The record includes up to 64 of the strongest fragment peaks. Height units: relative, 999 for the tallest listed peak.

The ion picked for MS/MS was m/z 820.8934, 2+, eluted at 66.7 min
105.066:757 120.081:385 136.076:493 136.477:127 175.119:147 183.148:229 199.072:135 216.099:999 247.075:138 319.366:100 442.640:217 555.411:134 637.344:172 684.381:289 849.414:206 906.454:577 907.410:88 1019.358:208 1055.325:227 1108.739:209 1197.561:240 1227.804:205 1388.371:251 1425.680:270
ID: SQLDSGFGPDLMFAR [0.90]
Mods: none
Molecular formula: C72H109N19O23S
Calculated mass: 1639.7664 Da
Mass error: +3.5 ppm
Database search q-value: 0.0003
Protein: Probable sugar-binding periplasmic protein (HMPREF9195_01802, A0AA87TFX1)
Position in protein: 85-99
Measured neutral mass: 1639.772 Da
Annotation: 175.119 (y1); 637.344 (y5); 849.414 (y7); 906.454 (y8); 1197.561 (y11); 1425.680 (y13); 216.099 (b2); 199.072 (b2-NH3); 120.081 (F immonium)

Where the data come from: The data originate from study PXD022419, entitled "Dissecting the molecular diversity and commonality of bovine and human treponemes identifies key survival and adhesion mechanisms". Digestion: trypsin. The mass spectrometer was Q Exactive.